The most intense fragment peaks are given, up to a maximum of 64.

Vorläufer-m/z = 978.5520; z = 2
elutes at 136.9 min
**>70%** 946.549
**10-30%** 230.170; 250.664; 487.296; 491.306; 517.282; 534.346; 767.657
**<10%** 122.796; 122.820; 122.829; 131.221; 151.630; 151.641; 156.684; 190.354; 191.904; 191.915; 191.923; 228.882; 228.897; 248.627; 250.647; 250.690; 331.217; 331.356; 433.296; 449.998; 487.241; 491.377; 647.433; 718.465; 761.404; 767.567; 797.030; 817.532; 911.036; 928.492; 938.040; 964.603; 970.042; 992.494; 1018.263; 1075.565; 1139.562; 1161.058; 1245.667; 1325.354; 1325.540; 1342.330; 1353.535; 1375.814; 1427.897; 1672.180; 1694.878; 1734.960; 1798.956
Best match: (+229.16)-TADM(+15.99)NTIFVALTGK(+229.16)
Confidence in the match: 99%
Monoisotopic mass: 1955.0803 Da; Mass error: +4.7 ppm; Source protein: ABC transporter ATP-binding protein (BWR10_02840, A0A508YXG3); Taxon: Lacticaseibacillus rhamnosus; Measured neutral mass: 1955.089 Da; Residues whose order the peaks leave open: A2-D3, M4-I7, G13-K14
Ion assignments:
tag ion	230.170
b1+	331.217
y2+	433.296
b3+	517.282
y3+	534.346
y4+	647.433
y5+	718.465
y6+	817.532
b7-CH4SO+	928.492
precursor-CH4SO++	946.549
y7+	964.603
precursor-NH3++	970.042
b7+	992.494
b8-CH4SO+	1075.565
b8+	1139.562
b10-CH4SO+	1245.667
y11-CH4SO+	1375.814

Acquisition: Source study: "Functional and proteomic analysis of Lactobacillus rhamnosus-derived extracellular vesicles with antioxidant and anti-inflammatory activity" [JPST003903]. Sample source (organism): Lacticaseibacillus rhamnosus. The sample: strain: BS-Pro-8 (KCTC 15876BP); material: bacterial vesicles (extracellular vesicles and cell-derived vesicles, pooled); method: TMT 6-plex, nano-LC C18, Orbitrap Exploris 480; tmt channels: extracellular vesicles and cell-derived vesicles. Digestion was done with trypsin. Fragmentation by HCD.